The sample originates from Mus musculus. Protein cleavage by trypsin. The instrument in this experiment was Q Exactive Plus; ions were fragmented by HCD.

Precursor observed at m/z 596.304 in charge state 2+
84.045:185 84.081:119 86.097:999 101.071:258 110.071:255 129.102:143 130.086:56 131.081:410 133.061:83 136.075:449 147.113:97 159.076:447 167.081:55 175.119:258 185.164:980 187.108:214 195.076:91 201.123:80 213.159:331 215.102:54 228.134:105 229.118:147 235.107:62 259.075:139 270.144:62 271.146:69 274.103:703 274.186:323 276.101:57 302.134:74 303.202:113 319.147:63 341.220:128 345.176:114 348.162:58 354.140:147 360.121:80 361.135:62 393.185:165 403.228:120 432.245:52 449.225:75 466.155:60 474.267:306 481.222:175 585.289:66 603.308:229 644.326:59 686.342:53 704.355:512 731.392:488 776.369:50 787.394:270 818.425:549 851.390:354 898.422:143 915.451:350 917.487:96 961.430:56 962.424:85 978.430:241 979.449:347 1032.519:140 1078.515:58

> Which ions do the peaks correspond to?
| m/z | ion |
|---|---|
| 175.119 | y1 +R |
| 274.186 | y2 +V |
| 403.228 | y3 +E |
| 474.267 | y4 +A |
| 603.308 | y5 +E |
| 704.355 | y6 +T |
| 851.390 | y7 +M(ox) |
| 979.449 | y8 +Q |
| 1078.515 | y9 +V |
| 213.159 | b2 +IV |
| 341.220 | b3 +Q |
| 686.342 | y6-H2O |
| 787.394 | y7-CH4SO |
| 915.451 | y8-CH4SO |
| 961.430 | y8-H2O |
| 962.424 | y8-NH3 |
| 481.222 | y8-H2O++ |
| 185.164 | a2 |
| 201.123 | int. EV-CO |
| 228.134 | int. VQ |
| 229.118 | int. EV |
| 276.101 | int. QM(ox) |
| 302.134 | int. TEA |
| 84.045 | E-H2O immonium |
| 86.097 | L/I immonium |
| 101.071 | Q immonium |

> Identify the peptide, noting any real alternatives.
IVQM(ox)TEAEVR
Estimated probability: 99%